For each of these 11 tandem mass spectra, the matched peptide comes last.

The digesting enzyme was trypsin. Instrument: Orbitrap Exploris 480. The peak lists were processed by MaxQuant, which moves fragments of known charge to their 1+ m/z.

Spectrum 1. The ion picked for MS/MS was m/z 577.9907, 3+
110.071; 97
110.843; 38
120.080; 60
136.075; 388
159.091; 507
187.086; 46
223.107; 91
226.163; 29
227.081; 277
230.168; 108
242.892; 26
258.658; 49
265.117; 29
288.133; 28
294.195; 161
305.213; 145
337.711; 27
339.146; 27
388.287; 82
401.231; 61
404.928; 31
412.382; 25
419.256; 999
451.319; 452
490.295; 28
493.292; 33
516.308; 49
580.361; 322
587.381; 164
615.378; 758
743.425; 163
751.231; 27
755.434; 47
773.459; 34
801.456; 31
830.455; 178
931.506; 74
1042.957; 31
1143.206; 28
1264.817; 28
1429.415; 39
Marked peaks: 136.075: Imm-Y; 159.091: Imm-W; 226.163: y(1)++; 288.133: internal-WT; 305.213: whole tag; 419.256: b(1); 451.319: y(1); 516.308: b(2); 580.361: y(2); 587.381: a(3); 615.378: b(3); 743.425: y(3); 773.459: a(4); 801.456: b(4); 830.455: y(4); 931.506: y(5)
Best match: [TMTpro]-NPVWTSYEK[TMTpro], firm, 99%
Bonds covered: 8 of 8
Precursor neutral mass: 1730.950 Da

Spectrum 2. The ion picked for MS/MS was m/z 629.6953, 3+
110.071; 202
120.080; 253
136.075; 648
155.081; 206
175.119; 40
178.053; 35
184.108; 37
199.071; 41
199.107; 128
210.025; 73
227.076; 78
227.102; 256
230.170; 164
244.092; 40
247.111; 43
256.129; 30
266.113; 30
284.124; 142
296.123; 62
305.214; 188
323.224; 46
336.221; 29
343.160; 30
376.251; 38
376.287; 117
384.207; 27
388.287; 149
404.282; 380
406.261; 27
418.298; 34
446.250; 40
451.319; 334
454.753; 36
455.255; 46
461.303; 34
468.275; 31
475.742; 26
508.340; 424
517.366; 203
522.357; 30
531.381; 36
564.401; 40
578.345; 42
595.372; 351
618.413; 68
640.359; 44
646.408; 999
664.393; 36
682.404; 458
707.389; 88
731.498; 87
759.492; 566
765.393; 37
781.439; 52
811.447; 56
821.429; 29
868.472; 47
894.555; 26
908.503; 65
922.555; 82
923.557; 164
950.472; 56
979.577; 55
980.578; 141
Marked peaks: 136.075: Imm-Y; 155.081: internal-GP; 199.107: internal-PE-CO; 227.102: internal-PE; 266.113: internal-GPE-H2O; 284.124: internal-GPE; 305.214: whole tag; 376.287: a(1); 404.282: b(1); 451.319: y(1); 454.753: y(6)++; 508.340: y(2); 517.366: b(2); 578.345: y(3)-NH3; 595.372: y(3); 618.413: a(3); 646.408: b(3); 664.393: y(4)-H2O; 682.404: y(4); 731.498: a(4); 759.492: b(4); 811.447: y(5); 894.555: a(5); 908.503: y(6); 922.555: b(5); 979.577: b(6)
Best match: [TMTpro]-VIEIYGPESSGK[TMTpro], firm, 99%
Bonds covered: 11 of 11
Precursor neutral mass: 1886.064 Da

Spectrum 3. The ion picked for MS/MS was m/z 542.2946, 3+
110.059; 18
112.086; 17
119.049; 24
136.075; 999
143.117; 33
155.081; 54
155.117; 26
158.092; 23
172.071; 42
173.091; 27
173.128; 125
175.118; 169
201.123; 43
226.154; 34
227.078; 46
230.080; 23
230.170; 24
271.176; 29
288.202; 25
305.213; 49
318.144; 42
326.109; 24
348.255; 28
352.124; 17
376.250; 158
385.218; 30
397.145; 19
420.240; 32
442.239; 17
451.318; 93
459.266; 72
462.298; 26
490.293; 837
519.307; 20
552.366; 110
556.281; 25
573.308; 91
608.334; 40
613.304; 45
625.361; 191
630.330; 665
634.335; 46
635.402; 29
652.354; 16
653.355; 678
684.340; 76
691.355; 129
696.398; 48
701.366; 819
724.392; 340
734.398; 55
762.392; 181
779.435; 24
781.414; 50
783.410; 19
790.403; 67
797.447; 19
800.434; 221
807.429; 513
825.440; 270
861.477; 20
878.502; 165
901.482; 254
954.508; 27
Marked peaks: 112.086: Imm-R-NH3; 136.075: Imm-Y; 155.081: internal-AT-H2O; 158.092: y(1)-NH3; 172.071: internal-GN; 173.091: internal-AT; 173.128: internal-TV-CO; 175.118: y(1); 201.123: internal-TV; 271.176: y(2)-NH3; 288.202: y(2); 305.213: whole tag; 348.255: a(1); 376.250: b(1); 385.218: y(3)-NH3; 442.239: y(4)-NH3; 459.266: y(4); 462.298: a(2); 490.293: b(2); 556.281: y(5)-NH3; 573.308: y(5); 613.304: y(6)-NH3; 625.361: a(3); 630.330: y(6); 653.355: b(3); 684.340: y(7)-NH3; 696.398: a(4); 701.366: y(7); 724.392: b(4); 783.410: y(8)-NH3; 797.447: a(5); 800.434: y(8); 807.429: b(5)-H2O; 825.440: b(5); 901.482: y(9); 954.508: y(10)-H2O
Best match: [TMTpro]-ANYATVAGNGNLR, firm, 99%
Bonds covered: 11 of 12
Precursor neutral mass: 1623.862 Da

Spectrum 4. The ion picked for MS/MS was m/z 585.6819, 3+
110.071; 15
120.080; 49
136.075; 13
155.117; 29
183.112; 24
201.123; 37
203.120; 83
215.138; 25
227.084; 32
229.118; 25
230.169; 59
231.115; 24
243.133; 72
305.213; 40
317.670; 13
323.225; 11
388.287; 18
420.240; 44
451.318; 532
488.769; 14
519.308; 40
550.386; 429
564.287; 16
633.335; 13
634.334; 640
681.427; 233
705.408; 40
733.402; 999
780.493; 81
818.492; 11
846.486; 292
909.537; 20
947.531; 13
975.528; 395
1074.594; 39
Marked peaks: 201.123: internal-EV-CO; 203.120: internal-VM-CO; 215.138: internal-IE-CO; 229.118: internal-EV; 231.115: internal-VM; 243.133: internal-IE; 305.213: whole tag; 420.240: b(1); 451.318: y(1); 519.308: b(2); 550.386: y(2); 634.334: b(3); 681.427: y(3); 705.408: a(4); 733.402: b(4); 780.493: y(4); 818.492: a(5); 846.486: b(5); 909.537: y(5); 947.531: a(6); 975.528: b(6); 1074.594: b(7)
Best match: [TMTpro]-DVDVIEVMVK[TMTpro], good, 90%
Bonds covered: 9 of 9
Precursor neutral mass: 1754.024 Da

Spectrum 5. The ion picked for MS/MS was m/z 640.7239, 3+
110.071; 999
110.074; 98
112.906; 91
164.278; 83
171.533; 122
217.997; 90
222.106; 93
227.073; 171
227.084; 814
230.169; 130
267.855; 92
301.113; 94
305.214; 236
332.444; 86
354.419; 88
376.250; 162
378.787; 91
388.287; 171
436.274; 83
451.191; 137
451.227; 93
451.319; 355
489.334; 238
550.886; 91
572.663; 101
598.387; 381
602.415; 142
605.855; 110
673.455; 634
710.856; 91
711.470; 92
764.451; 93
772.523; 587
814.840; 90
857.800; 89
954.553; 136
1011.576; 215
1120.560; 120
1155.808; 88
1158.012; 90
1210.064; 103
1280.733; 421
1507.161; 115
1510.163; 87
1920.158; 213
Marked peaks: 110.071: Imm-H; 301.113: internal-GNE; 305.214: whole tag; 376.250: b(1); 451.319: y(1); 489.334: b(2); 598.387: y(2); 602.415: b(3); 673.455: b(4); 711.470: y(3); 764.451: y(11)-NH3++; 772.523: b(5); 954.553: y(5); 1011.576: y(6); 1920.158: prec
Best match: [TMTpro]-ALLAVHGNEIFK[TMTpro], firm, 99%
Bonds covered: 10 of 11
Precursor neutral mass: 1919.150 Da

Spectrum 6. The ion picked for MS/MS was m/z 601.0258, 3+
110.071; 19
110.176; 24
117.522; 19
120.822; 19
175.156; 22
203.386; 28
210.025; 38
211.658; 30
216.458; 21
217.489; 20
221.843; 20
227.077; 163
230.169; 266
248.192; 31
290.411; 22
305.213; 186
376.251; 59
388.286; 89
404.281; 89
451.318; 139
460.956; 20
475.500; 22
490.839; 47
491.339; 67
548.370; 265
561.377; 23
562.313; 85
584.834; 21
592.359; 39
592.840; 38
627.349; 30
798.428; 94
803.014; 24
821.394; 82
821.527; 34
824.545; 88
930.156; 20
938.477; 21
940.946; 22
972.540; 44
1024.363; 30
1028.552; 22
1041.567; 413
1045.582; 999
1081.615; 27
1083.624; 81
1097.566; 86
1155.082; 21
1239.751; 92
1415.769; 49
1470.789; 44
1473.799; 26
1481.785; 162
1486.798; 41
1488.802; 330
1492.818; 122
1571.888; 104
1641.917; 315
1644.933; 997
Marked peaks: 305.213: whole tag; 376.251: b(1); 451.318: y(1); 490.839: y(3)++; 548.370: y(2); 562.313: b(3); 627.349: b(7)++; 821.394: b(6); 1239.751: y(6)
Best match: [TMTpro]-AADGSDK[TMTpro]PK[TMTpro], good, 90%
Bonds covered: 5 of 8
Precursor neutral mass: 1800.056 Da

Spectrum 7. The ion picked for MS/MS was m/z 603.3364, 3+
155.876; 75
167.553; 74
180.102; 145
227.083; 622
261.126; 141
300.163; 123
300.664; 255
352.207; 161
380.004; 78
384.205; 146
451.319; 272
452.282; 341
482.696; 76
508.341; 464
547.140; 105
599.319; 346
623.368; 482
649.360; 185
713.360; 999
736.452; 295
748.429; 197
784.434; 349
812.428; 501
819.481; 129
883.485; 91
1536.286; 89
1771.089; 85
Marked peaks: 261.126: internal-LM[Oxidation]; 451.319: y(1); 452.282: b(1); 508.341: y(2); 599.319: b(2); 623.368: y(3); 649.360: b(3)-CH4SO; 713.360: b(3); 736.452: y(4); 748.429: b(4)-CH4SO; 784.434: a(4); 812.428: b(4); 883.485: y(5)
Best match: [TMTpro]-FM[Oxidation]NVLM[Oxidation]LDGK[TMTpro], firm, 99%
Bonds covered: 9 of 9
Precursor neutral mass: 1806.987 Da

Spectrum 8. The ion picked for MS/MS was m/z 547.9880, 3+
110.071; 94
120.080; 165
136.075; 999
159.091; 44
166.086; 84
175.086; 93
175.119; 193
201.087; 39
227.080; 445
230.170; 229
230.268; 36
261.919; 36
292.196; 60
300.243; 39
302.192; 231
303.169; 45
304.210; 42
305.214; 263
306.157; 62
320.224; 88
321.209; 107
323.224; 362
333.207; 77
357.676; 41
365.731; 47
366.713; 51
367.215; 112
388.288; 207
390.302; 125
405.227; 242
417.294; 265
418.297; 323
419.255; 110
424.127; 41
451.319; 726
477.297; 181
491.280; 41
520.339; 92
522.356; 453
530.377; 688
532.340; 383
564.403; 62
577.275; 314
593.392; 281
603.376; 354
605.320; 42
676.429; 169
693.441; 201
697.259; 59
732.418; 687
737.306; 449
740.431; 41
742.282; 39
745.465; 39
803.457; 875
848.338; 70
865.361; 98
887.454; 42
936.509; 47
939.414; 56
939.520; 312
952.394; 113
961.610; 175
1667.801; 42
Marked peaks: 305.214: whole tag; 419.255: b(1); 451.319: y(1); 522.356: y(2); 532.340: b(2); 593.392: y(3); 603.376: b(3); 676.429: y(4)-CH4SO; 732.418: b(4); 740.431: y(4); 803.457: b(5)
Best match: [TMTpro]-NIAEAVM[Oxidation]AAK[TMTpro], firm, 99%
Bonds covered: 9 of 9
Precursor neutral mass: 1640.942 Da

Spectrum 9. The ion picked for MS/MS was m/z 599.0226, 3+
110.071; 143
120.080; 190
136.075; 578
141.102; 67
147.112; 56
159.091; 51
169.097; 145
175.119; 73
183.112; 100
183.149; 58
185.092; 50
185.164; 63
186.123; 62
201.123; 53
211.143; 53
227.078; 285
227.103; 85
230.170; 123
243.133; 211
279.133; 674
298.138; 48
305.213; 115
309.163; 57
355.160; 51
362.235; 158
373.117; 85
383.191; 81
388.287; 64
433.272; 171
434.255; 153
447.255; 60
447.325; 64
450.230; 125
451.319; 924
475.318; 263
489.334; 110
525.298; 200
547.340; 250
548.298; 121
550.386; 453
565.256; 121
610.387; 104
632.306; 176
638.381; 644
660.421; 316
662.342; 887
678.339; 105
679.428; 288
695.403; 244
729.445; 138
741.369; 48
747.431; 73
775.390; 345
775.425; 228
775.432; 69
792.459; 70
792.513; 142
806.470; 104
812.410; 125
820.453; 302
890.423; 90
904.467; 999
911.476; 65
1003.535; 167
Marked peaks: 305.213: whole tag; 433.272: b(1); 451.319: y(1); 548.298: b(2); 550.386: y(2); 662.342: b(3); 679.428: y(3); 747.431: a(4); 775.425: b(4); 792.513: y(4); 904.467: b(5); 1003.535: b(6)
Best match: [TMTpro]-QDNLEVLEVK[TMTpro], firm, 99%
Bonds covered: 9 of 9
Precursor neutral mass: 1794.046 Da

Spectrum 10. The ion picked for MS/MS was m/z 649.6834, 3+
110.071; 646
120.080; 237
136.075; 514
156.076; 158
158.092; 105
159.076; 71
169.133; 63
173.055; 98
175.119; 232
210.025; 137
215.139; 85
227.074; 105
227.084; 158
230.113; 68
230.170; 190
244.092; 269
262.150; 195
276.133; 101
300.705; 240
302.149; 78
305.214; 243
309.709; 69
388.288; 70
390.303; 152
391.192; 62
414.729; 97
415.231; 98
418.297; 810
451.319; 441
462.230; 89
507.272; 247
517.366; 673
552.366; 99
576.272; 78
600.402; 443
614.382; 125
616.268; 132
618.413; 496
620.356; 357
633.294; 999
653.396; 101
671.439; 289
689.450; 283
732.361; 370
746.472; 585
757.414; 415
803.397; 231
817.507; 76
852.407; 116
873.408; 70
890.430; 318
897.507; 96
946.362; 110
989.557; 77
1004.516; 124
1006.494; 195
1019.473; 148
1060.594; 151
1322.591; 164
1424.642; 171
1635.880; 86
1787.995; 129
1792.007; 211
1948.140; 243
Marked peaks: 110.071: Imm-H; 158.092: y(1)-NH3; 175.119: y(1); 305.214: whole tag; 414.729: b(5)++; 415.231: b(5)++ M+1; 507.272: b(2); 620.356: b(3); 757.414: b(4); 1006.494: y(9)
Best match: [TMTpro]-SDIHALTTLGC[Carbamidomethyl]AEVR, good, 90%
Bonds covered: 6 of 14
Precursor neutral mass: 1946.028 Da

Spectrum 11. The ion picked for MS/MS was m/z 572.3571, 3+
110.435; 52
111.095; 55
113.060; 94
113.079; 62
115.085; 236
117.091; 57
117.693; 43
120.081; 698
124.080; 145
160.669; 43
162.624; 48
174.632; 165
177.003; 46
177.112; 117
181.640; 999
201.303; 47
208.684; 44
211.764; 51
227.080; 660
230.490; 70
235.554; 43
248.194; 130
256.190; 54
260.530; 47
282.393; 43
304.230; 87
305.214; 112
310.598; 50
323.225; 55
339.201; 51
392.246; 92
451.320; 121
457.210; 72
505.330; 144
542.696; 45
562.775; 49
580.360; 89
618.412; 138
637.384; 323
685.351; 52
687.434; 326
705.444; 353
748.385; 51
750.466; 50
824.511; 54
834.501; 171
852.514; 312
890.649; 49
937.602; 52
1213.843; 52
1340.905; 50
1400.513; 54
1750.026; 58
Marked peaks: 120.081: Imm-F; 305.214: whole tag; 392.246: b(1); 451.320: y(1); 505.330: b(2); 580.360: y(2); 618.412: b(3); 637.384: y(3); 687.434: b(4)-H2O; 705.444: b(4); 750.466: y(4); 834.501: b(5)-H2O; 852.514: b(5)
Best match: [TMTpro]-SILSFLLGEK[TMTpro], firm, 99%
Bonds covered: 9 of 9
Precursor neutral mass: 1714.049 Da